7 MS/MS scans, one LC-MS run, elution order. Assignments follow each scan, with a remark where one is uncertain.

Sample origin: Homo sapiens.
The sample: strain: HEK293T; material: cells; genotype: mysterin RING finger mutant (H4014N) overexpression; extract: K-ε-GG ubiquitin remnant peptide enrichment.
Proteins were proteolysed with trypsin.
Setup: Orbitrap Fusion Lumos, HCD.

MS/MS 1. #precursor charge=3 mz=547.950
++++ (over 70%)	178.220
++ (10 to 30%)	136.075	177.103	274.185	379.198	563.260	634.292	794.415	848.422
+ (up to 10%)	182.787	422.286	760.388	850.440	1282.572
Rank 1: RYNEATLYK(+114.04)DVR [90%]
Formula: C71H112N22O23; Bonds covered: 4 of 11; Organism: Homo sapiens; Order not fixed by the main ion series: R1-E4, T6-L7, Y8-D10, V11-R12
Explained peaks:
mz,ion
136.08,imm. Y
274.19,y2
563.26,b4
634.29,b5
794.42,y5
848.42,b7

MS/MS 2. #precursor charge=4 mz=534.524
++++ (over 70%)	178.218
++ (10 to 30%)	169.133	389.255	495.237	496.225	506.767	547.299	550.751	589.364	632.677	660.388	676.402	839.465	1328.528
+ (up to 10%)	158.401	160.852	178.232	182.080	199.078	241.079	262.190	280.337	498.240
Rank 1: IC(+57.02)EVRPC(+57.02)GQPVYSSLK(+114.04)K [85%]; else IC(+57.02)EVRPC(+57.02)GQPVYSSLKK(+114.04) [5%]
Positional isomers that this scan does not fully resolve.
Formula: C91H151N27O28S2; Bonds covered: 5 of 16; Organism: Homo sapiens; Order not fixed by the main ion series: I1-Q9, P10-V11, S14-L15, K16-K17
Explained peaks (first sequence):
mz,ion
389.26,y2
550.75,b9^2
589.36,y4
676.40,y5
839.47,y6

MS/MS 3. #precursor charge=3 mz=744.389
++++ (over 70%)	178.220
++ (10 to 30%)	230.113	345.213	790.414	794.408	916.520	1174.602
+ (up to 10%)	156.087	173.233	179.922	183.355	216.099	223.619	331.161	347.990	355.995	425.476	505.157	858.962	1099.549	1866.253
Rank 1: TQTVTISDNANAVK(+114.04)SEIPTK [90%]
Formula: C93H159N27O36; Bonds covered: 4 of 19; Organism: Homo sapiens; Order not fixed by the main ion series: T1-Q2, V4-I6, S7-I17, P18-K20
Explained peaks:
mz,ion
230.11,b2
331.16,b3
345.21,y3
794.41,y14^2

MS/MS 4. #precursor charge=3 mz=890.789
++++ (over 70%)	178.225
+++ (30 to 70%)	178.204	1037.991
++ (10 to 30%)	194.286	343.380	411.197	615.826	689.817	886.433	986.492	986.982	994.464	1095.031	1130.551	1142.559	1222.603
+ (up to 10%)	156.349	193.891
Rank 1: IIANALSSEPAC(+57.02)LAEIEEDK(+114.04)ARR [60%]
Explained peaks:
mz,ion
886.43,y14^2
994.46,y16^2
1037.99,y17^2
1222.60,y21^2

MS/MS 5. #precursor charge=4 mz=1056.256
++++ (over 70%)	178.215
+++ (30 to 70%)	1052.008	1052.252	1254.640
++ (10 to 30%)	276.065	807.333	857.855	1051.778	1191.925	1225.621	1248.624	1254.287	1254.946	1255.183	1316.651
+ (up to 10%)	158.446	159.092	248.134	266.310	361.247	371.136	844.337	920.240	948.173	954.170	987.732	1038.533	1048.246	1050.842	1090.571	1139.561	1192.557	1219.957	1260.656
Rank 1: DC(+57.02)WSTC(+57.02)TLSHDIHTPVNMQVLK(+114.04)SHGLFGLNENQLR [60%]
Explained peaks:
mz,ion
159.09,imm. W
276.07,b2
807.33,b13^2
857.86,b14^2
1052.01,prec-NH3^4
1052.25,prec-NH3^4 M+1
1090.57,y9
1254.29,y32^3
1254.64,y21^2
1260.66,y11

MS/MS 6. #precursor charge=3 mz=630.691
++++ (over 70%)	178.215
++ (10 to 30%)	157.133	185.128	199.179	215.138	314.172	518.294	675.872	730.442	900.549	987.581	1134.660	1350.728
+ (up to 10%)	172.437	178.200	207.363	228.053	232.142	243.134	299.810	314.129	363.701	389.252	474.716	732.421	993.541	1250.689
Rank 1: ALEIITDFSGIVLEK(+114.04)K [95%]
Formula: C86H144N20O27; Bonds covered: 10 of 15; Organism: Homo sapiens; Order not fixed by the main ion series: A1-L2, T6-D7, G10-I11, V12-L13, K15-K16
Explained peaks:
mz,ion
157.13,a2
185.13,b2
215.14,internal-IT
243.13,internal-LE
314.17,b3
389.25,y2
518.29,y3
675.87,y11^2
730.44,y5
732.42,y12^2
900.55,y7
987.58,y8
1134.66,y9
1350.73,y11

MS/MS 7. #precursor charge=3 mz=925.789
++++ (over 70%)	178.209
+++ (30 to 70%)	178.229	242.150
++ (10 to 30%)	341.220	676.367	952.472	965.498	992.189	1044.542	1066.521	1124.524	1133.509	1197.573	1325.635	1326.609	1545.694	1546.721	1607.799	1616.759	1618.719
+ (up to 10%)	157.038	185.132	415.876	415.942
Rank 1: GALVLGYEGWLAGYQMNFETAK(+114.04)SR [90%]
Formula: C125H187N33O37S; Bonds covered: 9 of 23; Organism: Homo sapiens; Order not fixed by the main ion series: G1-L3, L5-L11, G13-Y14, F18-E19, T20-R24
Explained peaks:
mz,ion
242.15,b3
341.22,b4
676.37,y5
952.47,y7
1066.52,y8
1124.52,y18-NH3^2
1197.57,y9
1325.64,y10
1545.69,y12
1616.76,y13